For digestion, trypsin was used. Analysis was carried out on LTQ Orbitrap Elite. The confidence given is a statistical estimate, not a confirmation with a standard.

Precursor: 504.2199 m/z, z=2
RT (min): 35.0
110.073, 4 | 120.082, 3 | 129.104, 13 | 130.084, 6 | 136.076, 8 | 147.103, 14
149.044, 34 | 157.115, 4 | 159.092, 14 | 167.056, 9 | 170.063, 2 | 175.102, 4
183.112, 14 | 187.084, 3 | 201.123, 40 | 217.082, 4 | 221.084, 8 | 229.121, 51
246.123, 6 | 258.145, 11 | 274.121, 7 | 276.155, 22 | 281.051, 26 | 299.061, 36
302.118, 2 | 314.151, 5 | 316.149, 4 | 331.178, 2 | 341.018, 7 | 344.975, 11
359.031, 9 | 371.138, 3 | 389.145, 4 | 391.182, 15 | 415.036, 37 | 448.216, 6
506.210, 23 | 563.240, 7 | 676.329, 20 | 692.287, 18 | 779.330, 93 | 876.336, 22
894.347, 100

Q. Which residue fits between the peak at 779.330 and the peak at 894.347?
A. Difference 115.017, in line with aspartate (D) (residue mass 115.027).

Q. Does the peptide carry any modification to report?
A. No.

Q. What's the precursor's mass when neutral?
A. By the relation M = (m/z − 1.00728) × 2, M is 1006.425 Da.

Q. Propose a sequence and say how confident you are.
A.
* IDSWDDEK (99%)

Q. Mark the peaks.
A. 276.155 is y2, 391.182 is y3, 506.210 is y4, 692.287 is y5, 779.330 is y6, 894.347 is y7, 229.121 is b2, 316.149 is b3, 129.104 is y1-H2O, 258.145 is y2-H2O, 876.336 is y7-H2O, 201.123 is a2, 246.123 is internal-SW-CO, 274.121 is internal-SW, 389.145 is internal-DSW, 159.092 is imm W

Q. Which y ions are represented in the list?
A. y2, y3, y4, y5, y6 and y7.

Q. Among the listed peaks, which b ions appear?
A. b2 and b3.